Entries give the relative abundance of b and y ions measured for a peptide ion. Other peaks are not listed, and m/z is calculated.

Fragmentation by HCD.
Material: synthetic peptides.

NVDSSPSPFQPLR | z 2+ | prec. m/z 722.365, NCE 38
175.119 13 y1
214.119 36 b2
288.203 1 y2
329.146 13 b3
379.221 7 y6^2
385.256 30 y3
416.178 2 b4
471.264 2 y8^2
513.314 6 y4
660.383 4 y5
757.436 32 y6
844.468 11 y7
941.520 100 y8
1028.552 18 y9
1115.584 29 y10
1230.611 41 y11

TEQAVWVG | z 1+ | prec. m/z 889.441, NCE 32
231.098 19 b2
359.156 69 b3
361.187 5 y3
430.193 100 b4
529.262 32 b5
715.341 25 b6
814.409 13 b7

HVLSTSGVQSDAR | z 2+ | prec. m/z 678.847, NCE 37
175.119 13 y1
237.135 82 b2
246.156 79 y2
350.219 7 b3
361.183 3 y3
576.274 3 y5
732.363 8 y7
819.396 13 y8
920.443 12 y9
1007.475 37 y10
1111.538 2 b11
1120.559 100 y11
1219.628 20 y12